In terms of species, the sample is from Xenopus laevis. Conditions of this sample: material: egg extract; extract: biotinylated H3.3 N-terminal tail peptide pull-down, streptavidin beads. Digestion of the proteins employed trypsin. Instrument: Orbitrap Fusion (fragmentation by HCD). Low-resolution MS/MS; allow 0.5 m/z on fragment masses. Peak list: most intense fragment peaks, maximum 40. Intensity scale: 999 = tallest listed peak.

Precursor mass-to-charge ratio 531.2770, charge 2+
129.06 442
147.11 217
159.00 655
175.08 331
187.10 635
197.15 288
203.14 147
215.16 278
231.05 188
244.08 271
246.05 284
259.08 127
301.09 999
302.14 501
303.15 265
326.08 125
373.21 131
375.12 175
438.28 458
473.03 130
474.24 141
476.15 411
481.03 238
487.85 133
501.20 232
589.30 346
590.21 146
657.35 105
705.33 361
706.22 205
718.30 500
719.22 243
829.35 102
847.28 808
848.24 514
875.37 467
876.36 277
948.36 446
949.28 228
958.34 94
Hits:
1. LTEELTEAR (prob. 99%)
Calculated monoisotopic mass: 1060.5401 Da
Precursor mass error: -0.6 ppm
Matched intensity: 47%
Measured neutral mass: 1060.539 Da
Assigned peaks:
129.06 442 unassigned
147.11 217 unassigned
159.00 655 unassigned
175.08 331 y1
187.10 635 a2
197.15 288 b2-H2O
203.14 147 unassigned
215.16 278 b2
231.05 188 unassigned
244.08 271 unassigned
246.05 284 y2
259.08 127 unassigned
301.09 999 unassigned
302.14 501 unassigned
303.15 265 unassigned
326.08 125 b3-H2O
373.21 131 unassigned
375.12 175 y3
438.28 458 unassigned
473.03 130 b4
474.24 141 unassigned
476.15 411 y4
481.03 238 unassigned
487.85 133 unassigned
501.20 232 unassigned
589.30 346 y5
590.21 146 y5 iso1
657.35 105 unassigned
705.33 361 unassigned
706.22 205 unassigned
718.30 500 y6
719.22 243 y6 iso1
829.35 102 y7-H2O
847.28 808 y7
848.24 514 y7 iso1
875.37 467 unassigned
876.36 277 unassigned
948.36 446 y8
949.28 228 y8 iso1
958.34 94 unassigned